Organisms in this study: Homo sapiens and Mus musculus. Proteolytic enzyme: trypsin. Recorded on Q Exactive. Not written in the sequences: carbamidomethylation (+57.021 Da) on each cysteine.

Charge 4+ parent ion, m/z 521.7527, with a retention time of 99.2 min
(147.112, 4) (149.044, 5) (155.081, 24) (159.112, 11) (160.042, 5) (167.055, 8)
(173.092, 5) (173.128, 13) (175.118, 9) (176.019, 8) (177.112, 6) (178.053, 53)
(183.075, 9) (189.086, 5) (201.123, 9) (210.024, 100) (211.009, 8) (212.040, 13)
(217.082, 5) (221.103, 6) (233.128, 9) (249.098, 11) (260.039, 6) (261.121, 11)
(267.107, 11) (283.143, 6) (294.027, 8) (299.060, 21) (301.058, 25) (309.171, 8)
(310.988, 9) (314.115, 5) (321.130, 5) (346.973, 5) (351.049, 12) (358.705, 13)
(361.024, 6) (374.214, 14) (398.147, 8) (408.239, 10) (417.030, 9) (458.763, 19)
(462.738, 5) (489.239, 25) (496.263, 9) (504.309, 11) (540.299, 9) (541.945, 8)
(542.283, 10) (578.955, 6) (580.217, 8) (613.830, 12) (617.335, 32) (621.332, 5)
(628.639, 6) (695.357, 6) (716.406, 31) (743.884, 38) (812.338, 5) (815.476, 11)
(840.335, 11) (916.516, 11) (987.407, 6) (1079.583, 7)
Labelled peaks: 173.092 is a2; 175.118 is y1; 183.075 is b2-H2O; 309.171 is y5 2+; 314.115 is b3-H2O; 358.705 is y6 2+; 374.214 is y3; 398.147 is internal-MEH; 408.239 is y7 2+; 458.763 is y8 2+; 489.239 is y4; 496.263 is y12 3+; 540.299 is y9 2+; 541.945 is y13 3+; 542.283 is y13 3+ isotope; 580.217 is b5-H2O; 613.830 is y10 2+; 617.335 is y5; 628.639 is y15 3+; 695.357 is y11 2+; 716.406 is y6; 743.884 is y12 2+; 815.476 is y7; 840.335 is b7-H2O; 916.516 is y8; 987.407 is b8-H2O; 1079.583 is y9
Likeliest peptide: EAMEHPYFYTVVKDQAR
Conf.: 0.99
Mods: none
Chemical formula: C94H138N24O28S
Monoisotopic mass: 2082.9833 Da
Observed mass: 2082.982 Da